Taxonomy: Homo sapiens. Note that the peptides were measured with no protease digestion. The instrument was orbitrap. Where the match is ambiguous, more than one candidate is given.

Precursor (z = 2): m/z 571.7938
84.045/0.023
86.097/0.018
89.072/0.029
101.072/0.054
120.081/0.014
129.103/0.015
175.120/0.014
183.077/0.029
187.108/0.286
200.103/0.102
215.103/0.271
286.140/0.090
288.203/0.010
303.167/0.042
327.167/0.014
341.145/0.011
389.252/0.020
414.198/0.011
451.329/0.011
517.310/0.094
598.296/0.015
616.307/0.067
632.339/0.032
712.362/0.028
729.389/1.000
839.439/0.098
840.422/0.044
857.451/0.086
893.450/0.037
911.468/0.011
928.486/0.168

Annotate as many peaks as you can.
imm(Q-NH3) 84.045; imm(L/I) 86.097; imm(Q) 101.072; a2 187.108; internal-AQ 200.103; b2 215.103; b3 286.140; y2 288.203; internal-QPD 341.145; y3 389.252; b4 414.198; y4 517.310; internal-PDQTR 598.296; y5 632.339; y6-NH3 712.362; y6 729.389; y7-H2O 839.439; y7-NH3 840.422; y7 857.451; y8-NH3 911.468; y8 928.486

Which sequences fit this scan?
DVAQPDQTRI - 99%

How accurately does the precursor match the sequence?
The error is +0.3 ppm relative to the theoretical m/z of 571.7937.